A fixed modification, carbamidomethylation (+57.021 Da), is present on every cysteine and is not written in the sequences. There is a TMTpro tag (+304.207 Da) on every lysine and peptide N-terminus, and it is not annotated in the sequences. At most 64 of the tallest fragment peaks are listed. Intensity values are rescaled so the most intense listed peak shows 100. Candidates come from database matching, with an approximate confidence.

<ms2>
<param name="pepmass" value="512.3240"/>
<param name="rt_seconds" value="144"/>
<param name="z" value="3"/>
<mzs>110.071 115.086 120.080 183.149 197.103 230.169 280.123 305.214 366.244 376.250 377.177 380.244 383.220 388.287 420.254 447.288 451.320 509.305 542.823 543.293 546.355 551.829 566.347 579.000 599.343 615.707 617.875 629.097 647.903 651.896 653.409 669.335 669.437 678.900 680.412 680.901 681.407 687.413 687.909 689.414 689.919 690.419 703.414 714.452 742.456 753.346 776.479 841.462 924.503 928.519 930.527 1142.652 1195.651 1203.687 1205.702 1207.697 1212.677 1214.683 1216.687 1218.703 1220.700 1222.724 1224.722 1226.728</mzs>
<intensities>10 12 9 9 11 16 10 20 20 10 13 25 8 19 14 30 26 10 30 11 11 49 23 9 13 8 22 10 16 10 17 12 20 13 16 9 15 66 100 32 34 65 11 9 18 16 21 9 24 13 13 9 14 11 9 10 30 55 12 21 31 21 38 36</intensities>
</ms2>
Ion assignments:
- y1, 451.320
- y2, 566.347
- y4, 776.479
- b1, 376.250
- b2, 447.288
- b3, 546.355
- b5^2+, 380.244
- b8^2+, 542.823
- b5-NH3, 742.456
- b6-NH3^2+, 420.254
- intact tag, 305.214
Likeliest peptide: AAVGRPLDK
Probability: 0.99
Chemical formula: C56[13C]14H121N15[15N]4O18
Monoisotopic mass: 1533.9488 Da
Error: +0.9 ppm
Backbone bonds with an ion: 6 of 8
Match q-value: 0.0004
Species: Homo sapiens
Measured neutral mass: 1533.950 Da
Order not fixed by the main ion series: G4-R5, P6-L7

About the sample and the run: Organism: Homo sapiens. The sample: run type: fraction series; material: spinal cord tissue; extract: high-pH reversed-phase peptide fraction; fraction: 05. Proteins were proteolysed with trypsin. Recorded with HCD fragmentation (instrument: Orbitrap Astral).